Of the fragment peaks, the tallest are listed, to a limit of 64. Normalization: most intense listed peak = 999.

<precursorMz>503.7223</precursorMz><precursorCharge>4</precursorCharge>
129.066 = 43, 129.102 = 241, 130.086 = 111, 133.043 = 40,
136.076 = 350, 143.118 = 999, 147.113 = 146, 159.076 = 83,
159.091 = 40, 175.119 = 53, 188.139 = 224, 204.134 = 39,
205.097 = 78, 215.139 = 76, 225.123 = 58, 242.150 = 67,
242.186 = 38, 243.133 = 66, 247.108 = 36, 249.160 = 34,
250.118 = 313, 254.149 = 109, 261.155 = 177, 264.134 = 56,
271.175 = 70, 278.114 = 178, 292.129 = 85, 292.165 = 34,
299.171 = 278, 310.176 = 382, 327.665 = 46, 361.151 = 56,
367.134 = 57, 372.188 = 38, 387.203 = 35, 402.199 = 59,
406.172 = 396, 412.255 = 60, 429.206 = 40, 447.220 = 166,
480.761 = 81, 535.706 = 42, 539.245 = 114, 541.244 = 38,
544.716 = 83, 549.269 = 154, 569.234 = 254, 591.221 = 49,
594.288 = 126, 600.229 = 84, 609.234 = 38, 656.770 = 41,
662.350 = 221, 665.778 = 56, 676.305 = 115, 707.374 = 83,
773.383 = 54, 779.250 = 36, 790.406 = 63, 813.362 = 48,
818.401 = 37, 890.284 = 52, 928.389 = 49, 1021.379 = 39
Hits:
  [+57.0215]-GYQYILEC[+57.0215]DHHGGDYK	0.75
Marked peaks: 406.172 b3; 310.176 y2; 136.076 Imm-Y; 250.118 a2; 569.234 b4; 129.102 y1-H2O; 278.114 b2; 147.113 y1; 676.305 y6; 539.245 y5; 130.086 y1-NH3; 600.229 y10-H2O++; 544.716 y9++; 367.134 int. HGGD; 665.778 y11++; 928.389 y8; 813.362 y7; 535.706 y9-H2O++; 656.770 y11-H2O++; 133.043 Imm-C(cam); 609.234 y10++; 292.165 y2-H2O

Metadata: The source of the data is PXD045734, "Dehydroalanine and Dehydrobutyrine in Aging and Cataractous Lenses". Organism(s): Homo sapiens. Experimental condition: material: lens fiber cells; extract: urea-insoluble fraction; lens region: inner nucleus. Enzyme: trypsin. Acquired on Q Exactive with HCD.